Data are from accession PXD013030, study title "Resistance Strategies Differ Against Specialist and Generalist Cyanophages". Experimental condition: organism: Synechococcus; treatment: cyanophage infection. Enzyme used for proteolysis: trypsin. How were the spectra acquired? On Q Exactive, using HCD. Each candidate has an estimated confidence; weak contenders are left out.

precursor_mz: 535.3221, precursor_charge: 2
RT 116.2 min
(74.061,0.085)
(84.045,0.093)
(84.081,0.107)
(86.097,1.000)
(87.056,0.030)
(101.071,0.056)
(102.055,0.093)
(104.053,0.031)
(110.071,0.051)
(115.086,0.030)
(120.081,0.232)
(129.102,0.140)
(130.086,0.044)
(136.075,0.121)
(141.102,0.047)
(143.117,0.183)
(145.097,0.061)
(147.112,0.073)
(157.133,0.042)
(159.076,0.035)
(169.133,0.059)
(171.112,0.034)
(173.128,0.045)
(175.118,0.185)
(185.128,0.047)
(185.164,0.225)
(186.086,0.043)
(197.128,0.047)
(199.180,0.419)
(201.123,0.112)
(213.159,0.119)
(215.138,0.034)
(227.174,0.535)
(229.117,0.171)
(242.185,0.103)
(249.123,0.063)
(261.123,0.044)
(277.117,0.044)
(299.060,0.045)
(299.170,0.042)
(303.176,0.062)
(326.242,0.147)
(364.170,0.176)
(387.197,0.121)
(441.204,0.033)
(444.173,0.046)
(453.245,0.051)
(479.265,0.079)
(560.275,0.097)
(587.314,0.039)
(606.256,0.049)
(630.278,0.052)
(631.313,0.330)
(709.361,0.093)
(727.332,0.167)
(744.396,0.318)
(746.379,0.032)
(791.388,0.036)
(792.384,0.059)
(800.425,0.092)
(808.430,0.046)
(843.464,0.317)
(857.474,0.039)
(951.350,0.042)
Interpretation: LLVIAQEQR - 0.99
Formula: C47H84N14O14 | Calculated monoisotopic mass: 1068.6291 Da | Error: +0.5 ppm
Fragment assignments:
imm. L/I: 86.097
b2: 227.174
a2: 199.180
y5: 631.313
y6: 744.396
y7: 843.464
internal LV-CO: 185.164
y1: 175.118
b3: 326.242
internal LV: 213.159
y4: 560.275
imm. E: 102.055
imm. E-H2O: 84.045
y2: 303.176
imm. Q: 101.071
internal IA: 185.128
internal IA-CO: 157.133